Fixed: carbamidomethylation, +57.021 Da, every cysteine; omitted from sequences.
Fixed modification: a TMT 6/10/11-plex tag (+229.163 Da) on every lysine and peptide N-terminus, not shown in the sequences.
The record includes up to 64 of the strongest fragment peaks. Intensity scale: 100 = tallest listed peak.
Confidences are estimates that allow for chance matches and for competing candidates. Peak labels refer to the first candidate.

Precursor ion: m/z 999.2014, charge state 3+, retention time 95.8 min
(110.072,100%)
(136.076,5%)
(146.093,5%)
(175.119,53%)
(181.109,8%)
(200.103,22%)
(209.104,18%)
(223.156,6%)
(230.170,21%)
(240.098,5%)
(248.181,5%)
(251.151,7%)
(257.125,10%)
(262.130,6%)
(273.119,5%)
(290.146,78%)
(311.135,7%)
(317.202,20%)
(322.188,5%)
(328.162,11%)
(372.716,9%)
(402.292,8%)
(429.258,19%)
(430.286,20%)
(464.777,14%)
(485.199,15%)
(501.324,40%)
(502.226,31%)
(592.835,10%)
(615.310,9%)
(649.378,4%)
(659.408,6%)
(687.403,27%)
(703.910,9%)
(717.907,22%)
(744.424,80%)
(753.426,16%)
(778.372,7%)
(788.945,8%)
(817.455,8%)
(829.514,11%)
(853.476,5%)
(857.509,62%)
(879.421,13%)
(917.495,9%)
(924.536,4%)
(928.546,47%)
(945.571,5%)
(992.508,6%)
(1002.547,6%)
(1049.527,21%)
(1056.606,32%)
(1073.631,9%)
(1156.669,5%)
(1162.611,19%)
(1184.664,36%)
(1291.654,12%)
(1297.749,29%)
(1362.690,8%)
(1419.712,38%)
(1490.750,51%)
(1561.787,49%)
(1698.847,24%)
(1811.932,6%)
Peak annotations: 175.119 -> y1 +R; 290.146 -> y2 +D; 502.226 -> y4 +PD; 615.310 -> y5 +L; 778.372 -> y6 +Y; 879.421 -> y7 +T; 992.508 -> y8 +I; 1049.527 -> y9 +G; 1162.611 -> y10 +L; 1291.654 -> y11 +E; 1362.690 -> y12 +A; 1419.712 -> y13 +G; 1490.750 -> y14 +A; 1561.787 -> y15 +A; 1698.847 -> y16 +H; 1811.932 -> y17 +L; 317.202 -> b1 +S; 430.286 -> b2 +I; 501.324 -> b3 +A; 687.403 -> b4 +W; 744.424 -> b5 +G; 857.509 -> b6 +I; 928.546 -> b7 +A; 1056.606 -> b8 +Q; 1184.664 -> b9 +Q; 1297.749 -> b10 +L; 717.907 -> b11^2+ +H; 753.426 -> b12^2+ +A; 788.945 -> b13^2+ +A; 817.455 -> b14^2+ +G; 917.495 -> b16^2+ +AE; 1002.547 -> b18^2+ +LG; 273.119 -> y2-NH3; 485.199 -> y4-NH3; 402.292 -> a2; 659.408 -> a4; 829.514 -> a6; 1156.669 -> a9; 181.109 -> HA-CO internal; 200.103 -> AQ internal; 209.104 -> HA internal; 223.156 -> LH-CO internal; 251.151 -> LH internal; 257.125 -> QQ internal; 322.188 -> LHA internal; 328.162 -> AQQ internal; 110.072 -> imm H; 136.076 -> imm Y; 230.170 -> cleaved tag
Shortlist:
#1 SIAWGIAQQLHAAGAELGITYLPDDR (confidence 99%)
Mods: only the fixed ones
Error: +1.9 ppm
Cleavages seen: 24 of 25
Residues whose order the peaks leave open: P23-D24

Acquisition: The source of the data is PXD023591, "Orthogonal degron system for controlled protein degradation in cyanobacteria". This sample is of Synechococcus elongatus PCC 7942 = FACHB-805 origin. Sample details: strain: PCC 7942; method: TMT labelling, nanoLC-MS/MS Q Exactive HF-X, HCD DDA; mixed conditions: uninduced, 2 h induced, 4 h induced degron system (3 replicates each). The digestion used trypsin.